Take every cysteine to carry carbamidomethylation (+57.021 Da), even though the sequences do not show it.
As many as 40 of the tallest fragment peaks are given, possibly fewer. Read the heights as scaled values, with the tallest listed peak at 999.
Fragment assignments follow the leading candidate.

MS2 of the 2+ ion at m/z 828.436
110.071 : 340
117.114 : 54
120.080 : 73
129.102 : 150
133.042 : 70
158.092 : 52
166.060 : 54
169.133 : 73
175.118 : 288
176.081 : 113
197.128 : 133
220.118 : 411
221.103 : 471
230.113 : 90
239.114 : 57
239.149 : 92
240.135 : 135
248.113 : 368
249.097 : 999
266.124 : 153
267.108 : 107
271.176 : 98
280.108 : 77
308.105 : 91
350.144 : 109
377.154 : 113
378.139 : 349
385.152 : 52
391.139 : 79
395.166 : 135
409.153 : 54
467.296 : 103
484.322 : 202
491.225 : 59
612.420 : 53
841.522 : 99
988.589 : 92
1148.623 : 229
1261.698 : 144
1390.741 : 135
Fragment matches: {"175.118": "y1+", "484.322": "y4+", "612.420": "y5+", "841.522": "y7+", "988.589": "y8+", "1148.623": "y9+", "1261.698": "y10+", "1390.741": "y11+", "266.124": "b2+", "395.166": "b3+", "158.092": "y1-NH3+", "271.176": "y2-NH3+", "467.296": "y4-NH3+", "248.113": "b2-H2O+", "249.097": "b2-NH3+", "377.154": "b3-H2O+", "378.139": "b3-NH3+", "491.225": "b4-NH3+", "169.133": "PV-CO internal", "197.128": "PV internal", "230.113": "TQ internal", "239.114": "HE-CO internal", "267.108": "HE internal", "280.108": "CF-CO internal", "308.105": "CF internal", "391.139": "CFT-H2O internal", "409.153": "CFT internal", "110.071": "imm. H", "120.080": "imm. F", "133.042": "imm. C(cam)"}
Proposed peptide: QHEICFTQKPVLR
Probability: 99%
Runners-up: none close
PTMs: only the fixed ones
Chemical formula: C73H118N22O20S
Theoretical neutral mass: 1654.8613 Da
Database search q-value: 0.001
Residues whose order the peaks leave open: Q1-H2, T7-Q8, P10-L12

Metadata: The sample: organism: Phaeodactylum tricornutum; material: cells. The sample was digested using trypsin. Instrument: LTQ Orbitrap Velos.